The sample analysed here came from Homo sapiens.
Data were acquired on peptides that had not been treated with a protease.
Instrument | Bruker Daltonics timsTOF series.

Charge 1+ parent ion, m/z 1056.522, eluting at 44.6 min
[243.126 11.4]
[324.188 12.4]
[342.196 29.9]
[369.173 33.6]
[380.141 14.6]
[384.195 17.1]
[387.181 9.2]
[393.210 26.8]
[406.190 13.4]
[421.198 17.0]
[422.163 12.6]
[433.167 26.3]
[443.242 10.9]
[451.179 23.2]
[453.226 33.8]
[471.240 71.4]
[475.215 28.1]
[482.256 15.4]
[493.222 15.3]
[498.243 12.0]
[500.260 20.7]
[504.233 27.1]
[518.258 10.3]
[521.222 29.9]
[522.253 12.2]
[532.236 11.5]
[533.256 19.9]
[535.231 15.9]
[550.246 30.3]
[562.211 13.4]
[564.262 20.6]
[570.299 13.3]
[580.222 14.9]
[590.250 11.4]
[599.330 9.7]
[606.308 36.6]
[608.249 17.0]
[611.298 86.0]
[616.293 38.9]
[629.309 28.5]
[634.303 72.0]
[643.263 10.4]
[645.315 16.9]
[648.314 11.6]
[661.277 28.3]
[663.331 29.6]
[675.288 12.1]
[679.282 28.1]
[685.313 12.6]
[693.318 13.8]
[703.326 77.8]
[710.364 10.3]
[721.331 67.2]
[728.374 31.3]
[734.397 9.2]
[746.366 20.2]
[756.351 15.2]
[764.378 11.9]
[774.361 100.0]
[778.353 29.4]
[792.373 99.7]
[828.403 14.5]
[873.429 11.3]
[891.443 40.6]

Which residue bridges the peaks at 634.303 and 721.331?
The gap is 87.028, which matches serine (S), residue mass 87.032.

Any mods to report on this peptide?
Negative.

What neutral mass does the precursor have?
With 1.00728 as the proton mass, (m/z − 1.00728) × 1 = 1055.515 Da.

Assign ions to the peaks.
342.196 is b3 | 380.141 is internal EYS | 406.190 is internal IEY | 421.198 is internal YSAV | 443.242 is a4 | 451.179 is internal EYSA | 453.226 is b4-18 | 471.240 is b4 | 493.222 is internal IEYS | 606.308 is a5 | 616.293 is b5-18 | 634.303 is b5 | 703.326 is b6-18 | 721.331 is b6 | 764.378 is a7 | 774.361 is b7-18 | 792.373 is b7 | 828.403 is y7 | 873.429 is b8-18 | 891.443 is b8

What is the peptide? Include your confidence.
EVIEYSAVF - 0.99

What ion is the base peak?
For m/z 774.361, the assignment is b7-18: the first 7 residues (EVIEYSA), charge 1+ after loss of water.